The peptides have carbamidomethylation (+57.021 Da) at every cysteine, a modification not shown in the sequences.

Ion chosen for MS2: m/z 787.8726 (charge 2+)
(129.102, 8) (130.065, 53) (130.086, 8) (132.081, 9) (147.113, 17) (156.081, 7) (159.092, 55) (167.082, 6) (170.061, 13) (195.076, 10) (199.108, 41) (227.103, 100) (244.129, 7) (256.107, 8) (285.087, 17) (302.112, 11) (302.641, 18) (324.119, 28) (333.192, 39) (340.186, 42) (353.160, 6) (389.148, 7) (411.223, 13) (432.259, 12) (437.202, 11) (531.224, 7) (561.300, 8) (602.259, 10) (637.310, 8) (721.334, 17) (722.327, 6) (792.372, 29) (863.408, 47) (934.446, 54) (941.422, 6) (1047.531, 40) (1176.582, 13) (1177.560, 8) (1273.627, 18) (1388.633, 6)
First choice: WS[Formyl]PELAAACEVWK
Match probability: 90%
Bond coverage: 11 of 12
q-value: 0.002
Observed mass: 1573.731 Da
Annotation:
  147.113 y1
  333.192 y2
  432.259 y3
  561.300 y4
  721.334 y5
  792.372 y6
  863.408 y7
  934.446 y8
  1047.531 y9
  1176.582 y10
  1273.627 y11
  302.112 b2
  129.102 y1-18
  130.086 y1-17
  199.108 PE-28 internal
  227.103 PE internal
  340.186 PEL internal
  389.148 CEV internal
  411.223 PELA internal
  159.092 immonium W

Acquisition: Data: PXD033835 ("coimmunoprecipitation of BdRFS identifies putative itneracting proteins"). The biological source of the sample is Brachypodium distachyon. Conditions of this sample: material: leaf; health: healthy; extract: co-immunoprecipitation eluate, in-gel trypsin digest. The protease used was trypsin. The measurements used Q Exactive HF as the mass spectrometer and HCD for fragmentation.